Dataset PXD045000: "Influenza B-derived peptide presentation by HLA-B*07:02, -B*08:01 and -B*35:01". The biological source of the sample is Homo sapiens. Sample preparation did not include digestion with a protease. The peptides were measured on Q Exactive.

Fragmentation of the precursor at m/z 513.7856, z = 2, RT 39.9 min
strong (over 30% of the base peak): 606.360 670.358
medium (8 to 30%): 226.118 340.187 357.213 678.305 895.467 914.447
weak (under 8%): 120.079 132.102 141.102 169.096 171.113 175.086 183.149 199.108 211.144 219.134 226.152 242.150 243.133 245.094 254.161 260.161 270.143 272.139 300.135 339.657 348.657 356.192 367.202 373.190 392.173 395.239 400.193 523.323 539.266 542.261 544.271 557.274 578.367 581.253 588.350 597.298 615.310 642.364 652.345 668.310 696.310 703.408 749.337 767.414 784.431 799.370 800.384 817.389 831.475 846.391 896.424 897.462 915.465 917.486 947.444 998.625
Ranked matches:
1. KPM(+15.99)PSLPQL (prob. 99%)
Modifications: oxidation on M3 | Error: -1.3 ppm | Backbone bonds with an ion: 6 of 8 | Species: Homo sapiens | Measured neutral mass: 1025.557 Da | Stretches of unproven order: K1-P2, P4-S5
Assigned peaks: 670.36 b6, 606.36 b6-CH4SO, 226.12 int. PQ, 340.19 y3-NH3, 357.21 y3, 895.47 b8, 831.48 b8-CH4SO, 132.10 y1, 767.41 b7, 652.35 b6-H2O, 642.36 a6, 557.27 b5, 243.13 y2-NH3, 703.41 b7-CH4SO, 373.19 b3, 245.09 int. PM(+15.99), 242.15 y2-H2O, 542.26 int. PM(+15.99)PSL, 260.16 y2, 226.15 b2, 183.15 int. LP-CO, 211.14 int. LP, 539.27 b5-H2O